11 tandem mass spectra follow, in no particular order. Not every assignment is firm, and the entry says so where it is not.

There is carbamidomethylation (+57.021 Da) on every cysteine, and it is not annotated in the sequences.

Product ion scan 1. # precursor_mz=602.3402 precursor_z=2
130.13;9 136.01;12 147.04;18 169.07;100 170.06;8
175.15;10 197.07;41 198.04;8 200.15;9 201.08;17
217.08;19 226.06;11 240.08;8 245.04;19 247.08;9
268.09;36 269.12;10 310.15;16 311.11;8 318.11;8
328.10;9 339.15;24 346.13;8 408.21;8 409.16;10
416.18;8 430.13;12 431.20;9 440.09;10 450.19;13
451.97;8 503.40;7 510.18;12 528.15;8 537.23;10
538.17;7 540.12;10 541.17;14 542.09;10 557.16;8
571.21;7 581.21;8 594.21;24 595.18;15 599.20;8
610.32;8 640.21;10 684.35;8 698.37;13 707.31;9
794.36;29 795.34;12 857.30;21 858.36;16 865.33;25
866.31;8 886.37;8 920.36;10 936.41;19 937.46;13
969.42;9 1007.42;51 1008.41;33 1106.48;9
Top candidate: PVAAASLGQVYK - 0.99
Taxon: Trichodesmium erythraeum
Fragment matches: 147.04 y1+, 310.15 y2+, 409.16 y3+, 537.23 y4+, 594.21 y5+, 707.31 y6+, 794.36 y7+, 865.33 y8+, 936.41 y9+, 1007.42 y10+, 1106.48 y11+, 197.07 b2+, 268.09 b3+, 339.15 b4+, 610.32 b7+, 169.07 a2+, 240.08 a3+, 136.01 imm Y, 866.31 y8+ isotope, 937.46 y9+ isotope, 1008.41 y10+ isotope

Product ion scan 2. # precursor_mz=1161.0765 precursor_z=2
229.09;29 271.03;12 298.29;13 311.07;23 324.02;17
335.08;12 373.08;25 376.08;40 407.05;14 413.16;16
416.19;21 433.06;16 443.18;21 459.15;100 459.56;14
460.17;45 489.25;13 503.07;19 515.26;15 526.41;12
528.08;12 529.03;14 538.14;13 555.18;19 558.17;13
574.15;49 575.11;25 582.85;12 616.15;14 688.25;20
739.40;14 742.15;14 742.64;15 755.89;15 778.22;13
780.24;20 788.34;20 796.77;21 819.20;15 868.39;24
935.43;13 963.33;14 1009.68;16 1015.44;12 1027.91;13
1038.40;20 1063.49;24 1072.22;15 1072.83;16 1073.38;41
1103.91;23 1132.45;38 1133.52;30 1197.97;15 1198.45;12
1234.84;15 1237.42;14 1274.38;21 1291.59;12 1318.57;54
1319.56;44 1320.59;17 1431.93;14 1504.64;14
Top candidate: LDNPDYTALSVMNSILN(deam)GLGGR - 0.85
Taxon: Trichodesmium erythraeum
Fragment matches: 459.15 y5+, 574.15 y6+, 1132.45 y11+, 616.15 y12++, 1318.57 y13+, 229.09 b2+, 555.18 b5+, 819.20 b7+, 271.03 y3-H2O+, 538.14 b5-NH3+, 1073.38 b10-NH3+, 1504.64 b14-NH3+, 575.11 y6+ isotope, 1133.52 y11+ isotope, 1319.56 y13+ isotope

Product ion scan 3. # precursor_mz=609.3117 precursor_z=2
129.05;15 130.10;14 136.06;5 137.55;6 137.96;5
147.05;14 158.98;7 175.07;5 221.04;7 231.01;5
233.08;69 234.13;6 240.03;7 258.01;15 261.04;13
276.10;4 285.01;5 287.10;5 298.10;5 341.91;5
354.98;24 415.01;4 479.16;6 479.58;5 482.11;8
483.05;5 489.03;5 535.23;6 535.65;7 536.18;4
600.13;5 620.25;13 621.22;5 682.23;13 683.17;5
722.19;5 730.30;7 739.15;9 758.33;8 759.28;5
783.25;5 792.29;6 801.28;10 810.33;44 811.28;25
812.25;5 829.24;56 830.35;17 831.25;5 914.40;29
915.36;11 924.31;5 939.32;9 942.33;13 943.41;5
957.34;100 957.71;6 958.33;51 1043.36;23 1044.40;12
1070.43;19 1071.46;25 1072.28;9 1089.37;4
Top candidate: FLFAQEAIEK, carrying a sodium ion in place of a proton (+21.982 Da) at an undetermined site - 0.90
Fragment matches: 147.05 y1+, 276.10 y2+, 739.15 y6+, 810.33 y7+, 957.34 y8+, 1070.43 y9+, 535.65 y9++, 261.04 b2+, 479.16 b4+, 758.33 b6+, 829.24 b7+, 942.33 b8+, 1071.46 b9+, 129.05 y1-H2O+, 258.01 y2-H2O+, 722.19 y6-NH3+, 792.29 y7-H2O+, 939.32 y8-H2O+, 924.31 b8-H2O+, 233.08 a2+, 730.30 a6+, 801.28 a7+, 914.40 a8+, 1043.36 a9+, 759.28 b6+ isotope, 830.35 b7+ isotope, 943.41 b8+ isotope, 1072.28 b9+ isotope

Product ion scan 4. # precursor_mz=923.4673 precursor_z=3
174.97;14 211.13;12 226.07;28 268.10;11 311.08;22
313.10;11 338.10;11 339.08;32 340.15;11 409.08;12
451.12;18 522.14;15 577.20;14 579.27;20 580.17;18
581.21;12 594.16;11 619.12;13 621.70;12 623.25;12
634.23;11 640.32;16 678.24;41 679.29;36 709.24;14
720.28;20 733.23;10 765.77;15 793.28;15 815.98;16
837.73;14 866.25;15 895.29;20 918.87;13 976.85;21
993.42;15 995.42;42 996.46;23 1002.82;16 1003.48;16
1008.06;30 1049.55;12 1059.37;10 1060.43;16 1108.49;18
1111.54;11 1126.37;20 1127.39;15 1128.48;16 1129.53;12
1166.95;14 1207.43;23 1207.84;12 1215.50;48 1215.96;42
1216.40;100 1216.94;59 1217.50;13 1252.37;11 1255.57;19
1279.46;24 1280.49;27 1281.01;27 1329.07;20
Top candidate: none found

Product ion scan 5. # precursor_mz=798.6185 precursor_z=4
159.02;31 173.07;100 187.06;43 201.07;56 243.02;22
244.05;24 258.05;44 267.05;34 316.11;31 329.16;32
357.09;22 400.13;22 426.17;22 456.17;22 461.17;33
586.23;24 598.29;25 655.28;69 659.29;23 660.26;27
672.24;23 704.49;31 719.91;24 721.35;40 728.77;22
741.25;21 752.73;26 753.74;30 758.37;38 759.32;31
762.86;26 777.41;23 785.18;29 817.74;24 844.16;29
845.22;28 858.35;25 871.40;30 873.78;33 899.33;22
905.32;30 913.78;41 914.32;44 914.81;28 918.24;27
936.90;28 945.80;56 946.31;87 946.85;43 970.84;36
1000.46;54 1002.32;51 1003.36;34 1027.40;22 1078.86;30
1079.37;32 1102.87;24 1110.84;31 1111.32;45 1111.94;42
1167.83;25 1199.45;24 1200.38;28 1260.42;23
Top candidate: SIGVSVEGELGCLGSLETGM(ox)GDKEDGHGAEGK - 0.99
Taxon: Trichodesmium erythraeum
Fragment matches: 461.17 y5+, 598.29 y6+, 655.28 y7+, 899.33 y9+, 1027.40 y10+, 1199.45 y12+, 752.73 y15++, 817.74 y16++, 873.78 y17++, 946.31 y19++, 1002.32 y20++, 1111.32 y22++, 741.25 y22+++, 1167.83 y23++, 201.07 b2+, 258.05 b3+, 357.09 b4+, 672.24 b7+, 858.35 b9+, 936.90 y19-H2O++, 426.17 b5-H2O+, 173.07 a2+

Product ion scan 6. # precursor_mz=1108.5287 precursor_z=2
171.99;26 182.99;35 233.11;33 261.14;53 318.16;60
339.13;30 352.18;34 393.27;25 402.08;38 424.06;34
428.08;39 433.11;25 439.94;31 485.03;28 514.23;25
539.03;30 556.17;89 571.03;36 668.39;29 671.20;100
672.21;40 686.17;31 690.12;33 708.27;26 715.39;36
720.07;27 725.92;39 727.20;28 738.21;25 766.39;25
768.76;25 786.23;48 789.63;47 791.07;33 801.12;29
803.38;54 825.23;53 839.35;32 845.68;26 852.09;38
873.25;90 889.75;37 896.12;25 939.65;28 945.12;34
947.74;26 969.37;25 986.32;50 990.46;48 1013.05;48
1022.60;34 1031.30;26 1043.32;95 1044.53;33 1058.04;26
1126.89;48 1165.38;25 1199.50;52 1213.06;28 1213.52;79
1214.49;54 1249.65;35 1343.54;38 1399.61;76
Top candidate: FLGVDGDLGEGLGLSN(deam)DFAYR - 0.98
Taxon: Trichodesmium erythraeum
Fragment matches: 556.17 y4+, 671.20 y5+, 786.23 y6+, 873.25 y7+, 986.32 y8+, 1043.32 y9+, 1213.52 y11+, 1399.61 y13+, 261.14 b2+, 318.16 b3+, 1343.54 b14+, 514.23 b5-H2O+, 686.17 b7-H2O+, 233.11 a2+, 969.37 y8-NH3+ or y19-H2O++, 672.21 y5+ isotope, 1214.49 y11+ isotope

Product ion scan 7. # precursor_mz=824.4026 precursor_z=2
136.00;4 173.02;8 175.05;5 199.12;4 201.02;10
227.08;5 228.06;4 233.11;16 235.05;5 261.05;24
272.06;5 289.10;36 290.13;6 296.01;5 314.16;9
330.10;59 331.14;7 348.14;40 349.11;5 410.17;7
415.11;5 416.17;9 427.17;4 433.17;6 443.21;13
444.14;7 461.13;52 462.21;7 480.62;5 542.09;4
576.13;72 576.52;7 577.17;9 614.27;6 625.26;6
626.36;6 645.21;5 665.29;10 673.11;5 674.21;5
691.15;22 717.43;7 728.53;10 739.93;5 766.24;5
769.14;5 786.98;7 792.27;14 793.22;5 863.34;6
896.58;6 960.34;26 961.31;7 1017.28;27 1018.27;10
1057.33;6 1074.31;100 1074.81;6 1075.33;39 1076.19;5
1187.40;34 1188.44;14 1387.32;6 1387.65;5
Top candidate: IFSLLGGPATN(deam)DGDNR - 0.35; alternatively IFSLLGGPATNDGDN(deam)R - 0.35
The peaks do not settle the modification site.
Fragment matches (best match): 175.05 y1+, 289.10 y2+, 576.13 y5+, 691.15 y6+, 792.27 y7+, 863.34 y8+, 960.34 y9+, 480.62 y9++, 1017.28 y10+, 1074.31 y11+, 1187.40 y12+, 1387.65 y14+, 261.05 b2+, 348.14 b3+, 272.06 y2-NH3+, 673.11 y6-H2O+, 674.21 y6-NH3+, 1057.33 y11-NH3+, 330.10 b3-H2O+, 443.21 b4-H2O+, 614.27 b6-NH3+, 233.11 a2+, 433.17 a4+, 461.13 y4+ or b4+, 793.22 y7+ isotope, 961.31 y9+ isotope, 1018.27 y10+ isotope, 1188.44 y12+ isotope

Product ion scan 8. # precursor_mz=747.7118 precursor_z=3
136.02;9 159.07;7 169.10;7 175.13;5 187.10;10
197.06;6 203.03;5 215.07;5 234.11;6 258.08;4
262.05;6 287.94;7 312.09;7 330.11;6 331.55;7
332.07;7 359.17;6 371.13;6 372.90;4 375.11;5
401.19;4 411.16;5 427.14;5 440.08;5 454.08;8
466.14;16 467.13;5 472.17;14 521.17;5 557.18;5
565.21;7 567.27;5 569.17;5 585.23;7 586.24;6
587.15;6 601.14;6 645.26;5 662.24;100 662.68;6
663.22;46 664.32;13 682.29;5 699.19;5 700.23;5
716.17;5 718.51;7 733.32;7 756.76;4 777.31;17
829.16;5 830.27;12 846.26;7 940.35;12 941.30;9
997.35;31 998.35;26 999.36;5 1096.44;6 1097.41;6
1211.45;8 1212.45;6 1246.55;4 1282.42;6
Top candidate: LTDAAINFLADVGYDPVYGAR - 0.99
Taxon: Trichodesmium erythraeum
Fragment matches: 175.13 y1+, 466.14 y4+, 565.21 y5+, 662.24 y6+, 331.55 y6++, 777.31 y7+, 940.35 y8+, 997.35 y9+, 1096.44 y10+, 1211.45 y11+, 1282.42 y12+, 215.07 b2+, 330.11 b3+, 401.19 b4+, 472.17 b5+, 585.23 b6+, 699.19 b7+, 846.26 b8+, 645.26 y6-NH3+, 197.06 b2-H2O+, 312.09 b3-H2O+, 567.27 b6-H2O+, 682.29 b7-NH3+, 187.10 a2+, 830.27 b16-H2O++ or b16-NH3++, 136.02 imm Y, 467.13 y4+ isotope, 941.30 y8+ isotope, 1212.45 y11+ isotope

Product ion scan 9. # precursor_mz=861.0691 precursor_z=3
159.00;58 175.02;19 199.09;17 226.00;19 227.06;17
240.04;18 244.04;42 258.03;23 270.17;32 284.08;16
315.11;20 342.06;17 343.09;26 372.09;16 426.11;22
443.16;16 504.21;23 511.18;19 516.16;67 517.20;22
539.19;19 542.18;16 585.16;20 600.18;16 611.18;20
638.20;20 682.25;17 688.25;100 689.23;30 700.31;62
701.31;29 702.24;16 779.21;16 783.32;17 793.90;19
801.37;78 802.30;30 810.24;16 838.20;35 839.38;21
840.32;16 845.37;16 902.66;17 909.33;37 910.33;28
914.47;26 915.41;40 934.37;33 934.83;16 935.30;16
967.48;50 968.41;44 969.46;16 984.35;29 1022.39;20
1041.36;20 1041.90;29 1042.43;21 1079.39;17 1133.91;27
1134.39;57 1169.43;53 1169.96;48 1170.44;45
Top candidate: NEAGQDVSVTCEVQQLLGDNQVR plus a sodium ion in place of a proton (+21.982 Da), site not determined - 0.90
Taxon: Trichodesmium erythraeum
Fragment matches: 175.02 y1+, 516.16 y4+, 688.25 y6+, 801.37 y7+, 914.47 y8+, 1042.43 y9+, 934.37 y16++, 1041.36 y18++, 1134.39 y20++, 1169.43 y21++, 244.04 b2+, 315.11 b3+, 372.09 b4+, 226.00 b2-H2O+, 783.32 b8-H2O+ or y7-H2O+, 984.35 b10-NH3+ or y17++, 517.20 y4+ isotope, 689.23 y6+ isotope, 802.30 y7+ isotope

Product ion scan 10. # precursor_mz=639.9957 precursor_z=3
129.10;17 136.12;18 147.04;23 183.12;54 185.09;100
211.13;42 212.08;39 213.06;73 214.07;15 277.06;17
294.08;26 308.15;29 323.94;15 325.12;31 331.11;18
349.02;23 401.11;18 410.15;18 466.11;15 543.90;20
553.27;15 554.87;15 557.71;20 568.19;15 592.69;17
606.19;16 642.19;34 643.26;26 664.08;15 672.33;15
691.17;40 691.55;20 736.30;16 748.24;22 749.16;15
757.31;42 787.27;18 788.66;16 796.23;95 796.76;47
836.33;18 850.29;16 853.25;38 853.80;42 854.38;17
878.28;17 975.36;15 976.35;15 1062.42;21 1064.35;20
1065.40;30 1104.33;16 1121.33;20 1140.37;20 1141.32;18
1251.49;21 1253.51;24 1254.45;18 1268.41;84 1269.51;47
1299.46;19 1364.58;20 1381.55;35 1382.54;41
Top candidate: LVNPLLFENVDFSNFK and a sodium ion in place of a proton (+21.982 Da), position not fixed by the fragments - 0.90
Taxon: Trichodesmium erythraeum
Fragment matches: 147.04 y1+, 294.08 y2+, 642.19 y5+, 878.28 y7+, 1121.33 y9+, 1268.41 y10+, 1381.55 y11+, 691.17 y11++, 748.24 y12++, 796.23 y13++, 853.80 y14++, 213.06 b2+, 129.10 y1-H2O+, 277.06 y2-NH3+, 975.36 y8-NH3+, 1104.33 y9-NH3+, 1251.49 y10-NH3+, 787.27 y13-H2O++, 185.09 a2+, 1269.51 y10+ isotope

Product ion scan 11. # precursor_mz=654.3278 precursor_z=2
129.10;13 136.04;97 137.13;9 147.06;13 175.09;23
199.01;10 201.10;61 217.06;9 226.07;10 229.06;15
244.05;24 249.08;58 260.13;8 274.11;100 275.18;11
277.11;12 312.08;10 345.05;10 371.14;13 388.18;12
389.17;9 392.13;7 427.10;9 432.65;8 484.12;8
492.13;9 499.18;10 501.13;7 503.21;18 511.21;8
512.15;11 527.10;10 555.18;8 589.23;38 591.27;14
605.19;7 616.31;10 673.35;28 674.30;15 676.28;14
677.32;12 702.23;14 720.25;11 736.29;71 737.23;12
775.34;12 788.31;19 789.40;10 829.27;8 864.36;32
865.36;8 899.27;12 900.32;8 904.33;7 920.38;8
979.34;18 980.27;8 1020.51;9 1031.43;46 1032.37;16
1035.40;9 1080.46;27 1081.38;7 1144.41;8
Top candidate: YLDQN(deam)GIDQLK - 0.98
Taxon: Trichodesmium erythraeum
Fragment matches: 147.06 y1+, 260.13 y2+, 388.18 y3+, 503.21 y4+, 616.31 y5+, 673.35 y6+, 788.31 y7+, 1031.43 y9+, 277.11 b2+, 392.13 b3+, 920.38 b8+, 129.10 y1-H2O+, 371.14 y3-NH3+, 1144.41 b10-NH3+, 249.08 a2+, 492.13 a4+, 674.30 y6+ isotope, 789.40 y7+ isotope, 1032.37 y9+ isotope

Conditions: The sample originates from Trichodesmium erythraeum IMS101. Trichodesmium erythraeum IMS101 was grown under replete, iron-limited, phosphorus-limited and Fe/P co-limited conditions. Cell lines had been selected under 380 or 750 ppm CO2 for about 7 years. The study compares label-free proteomes across nutrient and CO2 treatments with three biological replicates each. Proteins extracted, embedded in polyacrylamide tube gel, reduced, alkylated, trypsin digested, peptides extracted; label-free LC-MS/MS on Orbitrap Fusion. Sample conditions: strain: IMS101. Proteins were digested with trypsin. Instrument | Orbitrap Fusion. Fragment masses are of low resolution, good to about 0.5 m/z.